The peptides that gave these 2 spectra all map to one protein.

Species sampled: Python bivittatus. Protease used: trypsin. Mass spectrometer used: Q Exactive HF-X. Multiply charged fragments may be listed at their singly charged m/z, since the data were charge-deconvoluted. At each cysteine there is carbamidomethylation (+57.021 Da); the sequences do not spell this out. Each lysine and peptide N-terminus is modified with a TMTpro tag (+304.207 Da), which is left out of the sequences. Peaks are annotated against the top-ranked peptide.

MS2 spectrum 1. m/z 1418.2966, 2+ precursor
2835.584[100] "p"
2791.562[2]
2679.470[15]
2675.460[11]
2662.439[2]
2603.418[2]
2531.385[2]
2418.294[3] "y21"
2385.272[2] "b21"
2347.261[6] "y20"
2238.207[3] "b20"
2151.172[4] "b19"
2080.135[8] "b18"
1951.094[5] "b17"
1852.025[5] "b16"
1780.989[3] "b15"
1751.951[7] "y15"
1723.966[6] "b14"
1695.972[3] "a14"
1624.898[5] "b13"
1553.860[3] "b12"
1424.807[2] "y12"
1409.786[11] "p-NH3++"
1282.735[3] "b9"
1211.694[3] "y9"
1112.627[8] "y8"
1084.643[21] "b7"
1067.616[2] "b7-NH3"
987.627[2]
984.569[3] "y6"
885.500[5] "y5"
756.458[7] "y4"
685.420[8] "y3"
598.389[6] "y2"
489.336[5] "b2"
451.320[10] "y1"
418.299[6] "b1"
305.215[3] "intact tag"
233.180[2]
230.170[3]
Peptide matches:
* LAPLNRDPTEAAAVGAVEASFK	0.99

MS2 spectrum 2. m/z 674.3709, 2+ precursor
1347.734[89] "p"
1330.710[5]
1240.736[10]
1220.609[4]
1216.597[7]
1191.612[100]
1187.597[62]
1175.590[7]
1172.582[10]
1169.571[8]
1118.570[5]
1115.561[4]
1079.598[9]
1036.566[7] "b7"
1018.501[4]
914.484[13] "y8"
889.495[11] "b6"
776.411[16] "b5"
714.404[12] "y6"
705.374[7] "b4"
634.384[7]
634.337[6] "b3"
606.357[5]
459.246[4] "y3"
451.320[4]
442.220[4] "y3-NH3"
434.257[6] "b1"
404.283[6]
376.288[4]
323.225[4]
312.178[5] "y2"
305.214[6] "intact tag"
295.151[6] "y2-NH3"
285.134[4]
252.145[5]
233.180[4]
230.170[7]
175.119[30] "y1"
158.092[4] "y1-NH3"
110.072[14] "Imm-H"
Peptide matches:
* EAEAAIFHR	0.99

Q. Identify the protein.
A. Pyruvate kinase (PKM, A0A9F2Q4F9).

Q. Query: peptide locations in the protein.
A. EAEAAIFHR (379-387), LAPLNRDPTEAAAVGAVEASFK (396-417).

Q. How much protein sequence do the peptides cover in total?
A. They account for 31 of the protein's 526 residues (6%).